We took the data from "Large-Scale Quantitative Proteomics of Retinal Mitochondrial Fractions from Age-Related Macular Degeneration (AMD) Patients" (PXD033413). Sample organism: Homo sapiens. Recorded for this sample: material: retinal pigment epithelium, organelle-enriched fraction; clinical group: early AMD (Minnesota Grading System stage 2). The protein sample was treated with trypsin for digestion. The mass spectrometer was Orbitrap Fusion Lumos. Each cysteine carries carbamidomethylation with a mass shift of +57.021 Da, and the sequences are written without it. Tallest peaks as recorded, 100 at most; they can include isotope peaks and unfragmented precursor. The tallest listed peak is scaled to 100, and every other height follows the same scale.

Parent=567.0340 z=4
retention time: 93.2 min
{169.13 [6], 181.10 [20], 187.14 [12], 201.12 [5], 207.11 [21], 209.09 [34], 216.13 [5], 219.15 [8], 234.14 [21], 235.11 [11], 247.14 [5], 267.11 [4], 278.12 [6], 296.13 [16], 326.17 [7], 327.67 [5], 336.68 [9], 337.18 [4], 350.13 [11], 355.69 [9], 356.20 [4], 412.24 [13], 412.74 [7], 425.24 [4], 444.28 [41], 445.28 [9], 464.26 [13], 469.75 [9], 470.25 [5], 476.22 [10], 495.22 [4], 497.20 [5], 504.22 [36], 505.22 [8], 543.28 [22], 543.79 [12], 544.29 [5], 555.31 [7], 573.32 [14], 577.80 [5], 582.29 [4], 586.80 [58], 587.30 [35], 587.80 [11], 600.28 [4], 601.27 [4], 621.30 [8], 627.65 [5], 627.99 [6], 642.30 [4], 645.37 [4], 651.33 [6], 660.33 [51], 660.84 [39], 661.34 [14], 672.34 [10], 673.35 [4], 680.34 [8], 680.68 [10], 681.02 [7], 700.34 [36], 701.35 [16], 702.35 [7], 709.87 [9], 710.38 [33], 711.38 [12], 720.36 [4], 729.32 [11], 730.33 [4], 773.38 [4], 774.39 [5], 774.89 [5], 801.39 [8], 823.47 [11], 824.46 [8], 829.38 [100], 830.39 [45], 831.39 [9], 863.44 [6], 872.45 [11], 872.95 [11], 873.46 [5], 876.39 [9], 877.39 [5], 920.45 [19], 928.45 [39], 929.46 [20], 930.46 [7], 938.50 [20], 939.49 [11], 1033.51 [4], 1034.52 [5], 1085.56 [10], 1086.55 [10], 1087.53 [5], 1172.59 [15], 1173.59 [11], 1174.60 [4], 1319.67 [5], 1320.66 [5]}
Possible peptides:
- EPSAHPVEVFSFDLHEPLSK (confident, 99%)
Mods: none
Monoisotopic mass: 2264.1113 Da
Bond coverage: 15 of 19
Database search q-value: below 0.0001
Source protein: Endosomal/lysosomal proton channel TMEM175 (TMEM175, Q9BSA9)
Residues: 239-258
Neutral mass: 2264.107 Da
Explained peaks:
- b8-H2O+, 829.38
- y10++, 586.80
- y11++, 660.33
- b8-H2O+ isotope, 830.39
- y4+, 444.28
- b9-H2O+, 928.45
- y11++ isotope, 660.84
- b7-H2O+, 700.34
- b5-H2O+, 504.22
- y10++ isotope, 587.30
- b2-H2O+, 209.09
- y6+, 710.38
- y9++, 543.28
- y2+, 234.14
- int FS-CO, 207.11
- b9-H2O+ isotope, 929.46
- y8+, 938.50
- b7-H2O+ isotope, 701.35
- int SAH, 296.13
- y10+, 1172.59
- y5+, 573.32
- y11++ 2nd isotope, 661.34
- y7++, 412.24
- y9++ isotope, 543.79
- y6+ isotope, 711.38
- y15++ isotope, 872.95
- y7+, 823.47
- int SFD, 350.13
- int FS, 235.11
- y15++, 872.45
- y10+ isotope, 1173.59
- y10++ 2nd isotope, 587.80
- y18+++ isotope, 680.68
- y9+, 1085.56
- y6++, 355.69
- b8-H2O+ 2nd isotope, 831.39
- y8++, 469.75
- y12++, 709.87
- y4+ isotope, 445.28
- b5-H2O+ isotope, 505.22
- int VF-CO, 219.15
- y7+ isotope, 824.46
- y18+++, 680.34
- b7-H2O+ 2nd isotope, 702.35
- y18+++ 2nd isotope, 681.02
- y7++ isotope, 412.74
- int PVE, 326.17
- y5-H2O+, 555.31
- b9-H2O+ 2nd isotope, 930.46
- y17+++, 651.33
- y15-H2O++, 863.44
- int SAH-H2O, 278.12
- y13++, 774.39
- y15++ 2nd isotope, 873.46
- int LS, 201.12
- y10-H2O++, 577.80
- y11+, 1319.67
- y8++ isotope, 470.25
- int FSFD, 497.20
- y2-H2O+, 216.13
- y11+ isotope, 1320.66
- y13++ isotope, 774.89
- y9++ 2nd isotope, 544.29
- y16+++, 627.65
- int VF, 247.14
- y10+ 2nd isotope, 1174.60
- int PVEV, 425.24
- int HE, 267.11
- b6-H2O+, 601.27
- int DLHE, 495.22
- y6++ isotope, 356.20